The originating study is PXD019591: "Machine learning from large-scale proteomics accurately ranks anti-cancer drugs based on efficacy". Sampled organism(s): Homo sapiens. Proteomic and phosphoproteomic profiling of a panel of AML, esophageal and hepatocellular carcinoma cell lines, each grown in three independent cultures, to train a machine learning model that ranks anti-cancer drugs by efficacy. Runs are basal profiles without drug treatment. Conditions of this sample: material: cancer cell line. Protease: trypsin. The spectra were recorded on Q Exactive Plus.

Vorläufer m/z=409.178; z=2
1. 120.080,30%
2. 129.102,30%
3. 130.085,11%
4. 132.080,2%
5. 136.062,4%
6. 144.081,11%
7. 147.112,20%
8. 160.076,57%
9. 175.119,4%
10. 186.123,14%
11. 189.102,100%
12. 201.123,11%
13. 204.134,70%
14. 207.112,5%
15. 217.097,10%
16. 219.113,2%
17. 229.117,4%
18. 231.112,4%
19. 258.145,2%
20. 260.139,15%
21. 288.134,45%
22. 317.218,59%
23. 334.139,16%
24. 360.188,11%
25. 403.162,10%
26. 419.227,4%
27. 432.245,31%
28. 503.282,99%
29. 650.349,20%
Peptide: S(ph)FADIGK, 0.99
Explained intensity: 70%
Bond coverage: 6 of 6
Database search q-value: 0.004
Residues the ladder does not order: none
Fragment ions: imm. F at 120.080, y1-H2O+ at 129.102, y1-NH3+ at 130.085, y1+ at 147.112, y2-H2O+ at 186.123, internal DI-CO at 201.123, y2+ at 204.134, b2-H3PO4+ at 217.097, internal FA at 219.113, internal DI at 229.117, b3-H3PO4+ at 288.134, y3+ at 317.218, internal FAD at 334.139, p-H3PO4++ at 360.188, b4-H3PO4+ at 403.162, y4+ at 432.245, y5+ at 503.282, y6+ at 650.349